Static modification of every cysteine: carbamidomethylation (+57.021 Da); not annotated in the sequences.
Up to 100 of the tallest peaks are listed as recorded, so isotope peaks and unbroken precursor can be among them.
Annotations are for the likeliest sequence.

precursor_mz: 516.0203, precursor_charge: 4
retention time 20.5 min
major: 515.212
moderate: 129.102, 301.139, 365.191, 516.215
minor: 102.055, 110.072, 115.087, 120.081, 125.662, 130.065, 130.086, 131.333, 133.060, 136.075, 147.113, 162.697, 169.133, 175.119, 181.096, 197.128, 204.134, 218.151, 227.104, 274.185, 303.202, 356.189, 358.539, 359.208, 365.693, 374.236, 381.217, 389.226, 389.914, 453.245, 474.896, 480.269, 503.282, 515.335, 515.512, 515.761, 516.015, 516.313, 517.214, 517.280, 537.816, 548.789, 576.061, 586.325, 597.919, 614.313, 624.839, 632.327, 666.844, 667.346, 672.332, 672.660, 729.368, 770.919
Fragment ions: y1 +K at 147.113; y2 +G at 204.134; y3 +V at 303.202; y4 +A at 374.236; y5 +E at 503.282; y6 +E at 632.327; y7 +P at 729.368; y7^2 at 365.191; b7^2 at 453.245; b12^2 at 666.844; y1-H2O at 129.102; y1-NH3 at 130.086; y6-H2O at 614.313; y7-H2O^2 at 356.189; imm E at 102.055; imm F at 120.081; y7^2 iso1 at 365.693; b12^2 iso1 at 667.346
Top candidate: RKFSKEEPVSSGPEEAVGK (confidence 0.90)
Mods: none; Molecular formula: C89H145N25O31; Theoretical neutral mass: 2060.0538 Da; Mass error: -0.8 ppm; Share of listed intensity explained: 29%; Source protein: Nucleolar protein 56 (NOP56, O00567); Protein positions: 560-578; Residues the ladder does not order: R1-E7, P8-G12

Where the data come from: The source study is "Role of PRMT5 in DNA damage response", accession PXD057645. Taxonomy: Homo sapiens. Proteins were proteolysed with trypsin. Precursors were fragmented using HCD; instrument: Orbitrap Exploris 240.